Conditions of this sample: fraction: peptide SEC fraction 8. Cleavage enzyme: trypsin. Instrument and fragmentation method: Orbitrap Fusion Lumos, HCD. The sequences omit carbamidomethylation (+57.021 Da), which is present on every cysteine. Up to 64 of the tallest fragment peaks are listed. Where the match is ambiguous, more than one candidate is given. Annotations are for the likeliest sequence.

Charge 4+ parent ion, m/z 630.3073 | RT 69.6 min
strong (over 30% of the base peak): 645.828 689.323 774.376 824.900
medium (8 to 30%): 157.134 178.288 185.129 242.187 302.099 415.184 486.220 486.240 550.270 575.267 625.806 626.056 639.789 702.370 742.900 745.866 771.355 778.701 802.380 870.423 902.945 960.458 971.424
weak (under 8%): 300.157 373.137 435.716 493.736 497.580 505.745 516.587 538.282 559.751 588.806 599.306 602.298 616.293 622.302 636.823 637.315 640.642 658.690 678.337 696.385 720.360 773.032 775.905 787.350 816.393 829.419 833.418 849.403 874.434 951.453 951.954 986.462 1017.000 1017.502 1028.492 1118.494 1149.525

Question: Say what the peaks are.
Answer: y13++ at 824.900, y12++ at 774.376, y10++ at 689.323, y13+++ at 550.270, y16++ at 960.458, b8 at 771.355, y20+++ at 778.701, y9++ at 639.789, b2 at 185.129, parent-NH3++++ at 626.056, y15++ at 902.945, y11++ at 745.866, a2 at 157.134, b5 at 486.220, b9 at 870.423, parent-H2O++++ at 625.806, internal ADD at 302.099, y8++ at 575.267, y21+++ at 802.380, b4 at 415.184, y17++ isotope at 1017.502, b3 at 300.157, b11 at 1028.492, y16-NH3++ at 951.954, y17++ at 1017.000, b6 at 599.306, y5 at 720.360, y7 at 986.462, y6 at 849.403, y14++ at 874.434, y17+++ at 678.337, y12+++ at 516.587, y8 at 1149.525, y16-H2O++ at 951.453, y11+++ at 497.580, y13-NH3++ at 816.393, y15+++ at 602.298, y7++ at 493.736, y16+++ at 640.642, internal ADDA at 373.137

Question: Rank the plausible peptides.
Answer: LADDALN(deam)GVTGLVEYHEHFNRF
How sure: 99%

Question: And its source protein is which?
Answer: Uncharacterized N-acetyltransferase YhbS (yhbS, P63419), residues 146 to 167.

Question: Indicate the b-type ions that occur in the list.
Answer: b2, b3, b4, b5, b6, b8, b9 and b11.

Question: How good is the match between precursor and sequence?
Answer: The theoretical value, m/z 630.3054, yields a relative error of +3.0 ppm.